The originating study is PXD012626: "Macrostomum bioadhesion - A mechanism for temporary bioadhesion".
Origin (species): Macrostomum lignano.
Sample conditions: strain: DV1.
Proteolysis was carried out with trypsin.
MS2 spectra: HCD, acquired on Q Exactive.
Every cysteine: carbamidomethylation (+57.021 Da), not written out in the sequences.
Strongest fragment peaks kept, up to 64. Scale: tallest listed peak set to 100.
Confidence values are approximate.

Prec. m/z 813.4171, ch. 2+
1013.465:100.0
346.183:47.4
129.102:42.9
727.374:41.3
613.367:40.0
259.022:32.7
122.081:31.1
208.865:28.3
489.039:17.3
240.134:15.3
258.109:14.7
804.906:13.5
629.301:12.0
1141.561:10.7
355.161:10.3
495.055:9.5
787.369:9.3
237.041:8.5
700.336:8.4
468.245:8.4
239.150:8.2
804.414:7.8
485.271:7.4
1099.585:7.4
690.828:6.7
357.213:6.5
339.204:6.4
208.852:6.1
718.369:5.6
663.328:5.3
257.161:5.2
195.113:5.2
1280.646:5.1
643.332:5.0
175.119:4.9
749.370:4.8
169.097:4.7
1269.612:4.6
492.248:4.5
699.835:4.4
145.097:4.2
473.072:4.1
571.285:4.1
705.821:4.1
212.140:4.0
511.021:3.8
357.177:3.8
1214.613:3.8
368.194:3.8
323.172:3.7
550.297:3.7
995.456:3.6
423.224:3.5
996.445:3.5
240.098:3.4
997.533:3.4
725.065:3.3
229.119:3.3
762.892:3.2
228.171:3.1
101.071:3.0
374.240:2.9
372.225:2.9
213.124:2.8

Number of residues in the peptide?
Length: 15 residues.

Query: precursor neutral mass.
By the relation M = (m/z − 1.00728) × 2, M is 1624.820 Da.

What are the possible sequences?
1. KVEQKPESAPADGNR, 0.99

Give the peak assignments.
mz,ion
101.071,imm. Q
169.097,internal-AP
175.119,y1
228.171,b2
229.119,internal-VE
240.098,internal-EQ-18
240.134,internal-APA
257.161,internal-QK
258.109,internal-EQ
339.204,b3-18
346.183,y3
355.161,internal-APAD
357.177,internal-VEQ
357.213,b3
468.245,b4-17
485.271,b4
571.285,y11(2+)
613.367,b5
629.301,y6
690.828,y13-18(2+)
699.835,y13(2+)
700.336,y7
749.370,y14(2+)
787.369,y8
804.414,precursor-18(2+)
804.906,precursor-17(2+)
995.456,y10-18
996.445,y10-17
997.533,b9
1013.465,y10
1141.561,y11
1269.612,y12
1280.646,b12